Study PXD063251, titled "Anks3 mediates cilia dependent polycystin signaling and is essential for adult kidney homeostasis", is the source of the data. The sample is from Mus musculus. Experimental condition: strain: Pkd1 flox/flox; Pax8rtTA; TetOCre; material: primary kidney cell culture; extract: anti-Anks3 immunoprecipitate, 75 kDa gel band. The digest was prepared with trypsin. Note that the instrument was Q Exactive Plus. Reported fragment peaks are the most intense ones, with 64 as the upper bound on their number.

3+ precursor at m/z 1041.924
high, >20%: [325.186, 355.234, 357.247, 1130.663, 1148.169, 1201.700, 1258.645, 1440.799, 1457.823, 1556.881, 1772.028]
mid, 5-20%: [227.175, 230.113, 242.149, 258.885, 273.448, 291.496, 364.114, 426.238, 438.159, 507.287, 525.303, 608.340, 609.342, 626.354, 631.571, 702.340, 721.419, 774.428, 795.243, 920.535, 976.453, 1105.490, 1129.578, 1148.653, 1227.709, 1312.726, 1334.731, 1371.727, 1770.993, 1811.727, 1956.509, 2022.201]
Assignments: 357.247 y(3) +PIK | 920.535 y(8) | 1130.663 y(10) +PL | 1201.700 y(11) +A | 1457.823 y(13) +QQ | 1556.881 y(14) +V | 1770.993 y(16) +TI | 1148.169 y(21)²⁺ | 1334.731 y(25)²⁺ | 227.175 b(2) +II | 355.234 b(3) +Q | 1312.726 y(12)-NH3 | 1440.799 y(13)-NH3 | 525.303 b(5)-H2O | 230.113 int QT | 242.149 int IQ | 325.186 int PVQ
Peptide matches: {"IIQTSQGTPVQTVTIVQQAPLGQHQLPIK": "90%"}
Theoretical neutral mass: 3122.7452 Da
Matched intensity: 61%
Bond coverage: 11 of 28
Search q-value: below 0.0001
Source protein: Forkhead box protein K2 (Foxk2, Q3UCQ1)
Protein positions: 536-564
Taxon: Mus musculus